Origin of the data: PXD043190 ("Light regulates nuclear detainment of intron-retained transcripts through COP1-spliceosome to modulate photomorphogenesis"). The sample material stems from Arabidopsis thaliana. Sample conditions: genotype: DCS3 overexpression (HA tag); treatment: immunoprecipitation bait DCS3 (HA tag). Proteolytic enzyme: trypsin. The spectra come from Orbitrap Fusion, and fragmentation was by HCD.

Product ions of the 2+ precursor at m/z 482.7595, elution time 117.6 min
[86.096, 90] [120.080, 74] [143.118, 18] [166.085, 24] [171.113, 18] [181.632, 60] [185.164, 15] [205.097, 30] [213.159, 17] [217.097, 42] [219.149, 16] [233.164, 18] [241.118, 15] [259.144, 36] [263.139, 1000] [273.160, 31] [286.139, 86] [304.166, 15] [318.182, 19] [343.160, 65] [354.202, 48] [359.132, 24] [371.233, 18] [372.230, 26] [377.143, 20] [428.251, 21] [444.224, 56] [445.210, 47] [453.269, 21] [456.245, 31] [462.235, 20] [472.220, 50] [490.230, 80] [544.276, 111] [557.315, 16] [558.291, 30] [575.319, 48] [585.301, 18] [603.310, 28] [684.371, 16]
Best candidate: FGLGDLVPF, 99%
Modified residues: none; Chemical formula: C48H69N9O12; Calculated mass: 963.5066 Da; Precursor mass error: -2.2 ppm; Intensity explained: 71%; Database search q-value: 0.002; Neutral mass: 963.504 Da
Interpreted peaks:
* 86.096 = immonium L/I
* 120.080 = immonium F
* 143.118 = int(GL-CO)
* 166.085 = y1
* 171.113 = int(GL)
* 185.164 = int(LV-CO)
* 205.097 = b2
* 213.159 = int(LV)
* 263.139 = y2
* 286.139 = int(LGD)
* 318.182 = b3
* 343.160 = int(GLGD)
* 462.235 = a5
* 472.220 = b5-H2O
* 490.230 = b5
* 575.319 = a6
* 585.301 = b6-H2O
* 603.310 = b6
* 684.371 = b7-H2O